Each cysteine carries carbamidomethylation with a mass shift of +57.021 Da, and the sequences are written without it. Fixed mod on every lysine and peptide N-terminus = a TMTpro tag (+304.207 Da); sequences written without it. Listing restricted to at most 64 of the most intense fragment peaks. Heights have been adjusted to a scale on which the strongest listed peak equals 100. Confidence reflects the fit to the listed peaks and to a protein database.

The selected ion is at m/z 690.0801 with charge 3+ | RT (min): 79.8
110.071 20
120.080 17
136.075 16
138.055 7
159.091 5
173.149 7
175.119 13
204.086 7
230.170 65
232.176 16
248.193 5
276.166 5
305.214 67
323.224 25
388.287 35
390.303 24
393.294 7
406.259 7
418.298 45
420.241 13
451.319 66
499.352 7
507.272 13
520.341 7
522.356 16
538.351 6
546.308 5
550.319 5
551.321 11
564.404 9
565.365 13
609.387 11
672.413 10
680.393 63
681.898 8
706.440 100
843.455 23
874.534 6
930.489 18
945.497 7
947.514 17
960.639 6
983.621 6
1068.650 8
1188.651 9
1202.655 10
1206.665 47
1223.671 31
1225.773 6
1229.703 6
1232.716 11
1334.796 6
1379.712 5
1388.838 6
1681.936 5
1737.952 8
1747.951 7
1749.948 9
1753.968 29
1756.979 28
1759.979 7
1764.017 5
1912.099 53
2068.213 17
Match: LFDYSKPSAK (confidence 0.99)
Calculated mass: 2067.2186 Da
Bonds covered: 9 of 9
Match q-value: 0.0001
Taxon: Mus musculus
Observed mass: 2067.218 Da
Residues the ladder does not order: none
Matched peaks: 451.319 y1, 522.356 y2, 609.387 y3, 706.440 y4, 1225.773 y6, 1388.838 y7, 418.298 b1, 565.365 b2, 680.393 b3, 843.455 b4, 930.489 b5, 681.898 b6²⁺, 390.303 a1, 2068.213 parent, 120.080 Imm-F, 136.075 Imm-Y, 305.214 intact tag

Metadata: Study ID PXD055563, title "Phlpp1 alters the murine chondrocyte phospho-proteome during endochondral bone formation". The analysed material came from Mus musculus. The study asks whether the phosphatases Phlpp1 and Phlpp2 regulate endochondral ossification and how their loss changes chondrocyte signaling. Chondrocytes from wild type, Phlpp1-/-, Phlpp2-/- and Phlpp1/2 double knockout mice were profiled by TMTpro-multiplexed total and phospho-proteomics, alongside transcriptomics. Experimental condition: material: chondrocytes; extract: total protein (unenriched); fraction: 10. Proteins were digested with trypsin. Mass spectrometer used: Orbitrap Fusion Lumos.